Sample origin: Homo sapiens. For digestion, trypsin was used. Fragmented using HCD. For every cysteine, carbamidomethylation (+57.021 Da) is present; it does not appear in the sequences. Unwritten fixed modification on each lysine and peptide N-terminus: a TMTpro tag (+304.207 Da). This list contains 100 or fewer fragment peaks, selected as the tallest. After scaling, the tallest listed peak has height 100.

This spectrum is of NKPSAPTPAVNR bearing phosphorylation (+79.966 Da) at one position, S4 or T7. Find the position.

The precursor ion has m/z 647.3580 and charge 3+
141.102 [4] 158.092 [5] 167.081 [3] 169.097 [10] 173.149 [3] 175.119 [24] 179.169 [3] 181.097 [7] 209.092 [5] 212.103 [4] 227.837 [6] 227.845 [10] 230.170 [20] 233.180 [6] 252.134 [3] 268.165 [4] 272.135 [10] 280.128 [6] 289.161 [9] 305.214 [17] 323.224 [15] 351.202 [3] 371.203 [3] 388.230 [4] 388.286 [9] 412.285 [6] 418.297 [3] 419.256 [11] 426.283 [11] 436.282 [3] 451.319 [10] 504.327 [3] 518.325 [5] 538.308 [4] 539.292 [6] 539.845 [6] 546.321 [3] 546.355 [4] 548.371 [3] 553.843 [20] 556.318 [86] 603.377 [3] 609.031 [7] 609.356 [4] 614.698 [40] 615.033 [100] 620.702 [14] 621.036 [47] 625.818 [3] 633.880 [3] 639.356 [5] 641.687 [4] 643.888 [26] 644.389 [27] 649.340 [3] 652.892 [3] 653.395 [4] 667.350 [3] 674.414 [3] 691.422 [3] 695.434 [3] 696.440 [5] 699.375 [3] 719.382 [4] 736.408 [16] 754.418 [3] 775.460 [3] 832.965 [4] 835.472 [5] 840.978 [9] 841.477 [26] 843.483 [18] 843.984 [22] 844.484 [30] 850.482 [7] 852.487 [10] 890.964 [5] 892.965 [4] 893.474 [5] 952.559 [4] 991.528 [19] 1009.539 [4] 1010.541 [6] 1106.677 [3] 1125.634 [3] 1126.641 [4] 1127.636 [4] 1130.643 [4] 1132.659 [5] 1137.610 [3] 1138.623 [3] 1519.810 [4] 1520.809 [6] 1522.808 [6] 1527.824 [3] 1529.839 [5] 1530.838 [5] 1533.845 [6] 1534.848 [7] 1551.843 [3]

Position of the modification: T7. Written out: NKPSAPT(ph)PAVNR. Modification at T7 explains b4++ at 518.325, b5++ at 553.843 and b5+ at 1106.677; modification at S4 does not.

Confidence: very high, 99%
Assigned peaks: y5+ 556.32; prec-H3PO4+++ 614.70; b7-H3PO4++ iso1 644.39; b7-H3PO4++ 643.89; y1+ 175.12; b5++ 553.84; y10-H3PO4+ 991.53; tag ion 305.21; y7-H3PO4+ 736.41; b2++ 426.28; b1+ 419.26; y2-NH3+ 272.14; y2+ 289.16; y5-NH3+ 539.29; b4++ 518.33; y1-NH3+ 158.09; y6-H3PO4+ 639.36; y3+ 388.23; prec-NH3+++ 641.69; int PAV 268.17; y3-NH3+ 371.20; b5+ 1106.68